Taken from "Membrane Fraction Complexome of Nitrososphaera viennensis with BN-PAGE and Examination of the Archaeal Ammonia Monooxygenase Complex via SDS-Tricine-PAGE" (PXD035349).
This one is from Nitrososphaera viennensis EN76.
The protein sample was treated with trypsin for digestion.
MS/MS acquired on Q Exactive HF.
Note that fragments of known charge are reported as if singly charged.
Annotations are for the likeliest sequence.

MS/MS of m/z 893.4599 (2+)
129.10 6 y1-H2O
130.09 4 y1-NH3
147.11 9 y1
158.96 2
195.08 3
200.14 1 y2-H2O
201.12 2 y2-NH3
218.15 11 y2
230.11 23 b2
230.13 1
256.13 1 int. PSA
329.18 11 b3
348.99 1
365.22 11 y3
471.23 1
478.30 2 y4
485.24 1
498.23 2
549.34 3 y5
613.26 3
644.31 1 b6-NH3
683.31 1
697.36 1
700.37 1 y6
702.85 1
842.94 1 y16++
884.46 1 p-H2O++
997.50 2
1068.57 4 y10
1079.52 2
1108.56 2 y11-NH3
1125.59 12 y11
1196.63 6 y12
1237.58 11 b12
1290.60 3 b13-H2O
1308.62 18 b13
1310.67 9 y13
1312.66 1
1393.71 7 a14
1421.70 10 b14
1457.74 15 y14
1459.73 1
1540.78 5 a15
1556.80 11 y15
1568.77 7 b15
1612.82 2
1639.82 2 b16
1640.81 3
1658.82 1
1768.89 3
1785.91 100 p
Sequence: TQVFNAGPSAIEALFAK with a sodium ion in place of a proton (+21.982 Da) (unlocalised) - strong
From protein: ABC uptake transporter, substrate-binding protein (NVIE_024150, A0A060HND3)
Location: 88-104
Neutral mass: 1784.905 Da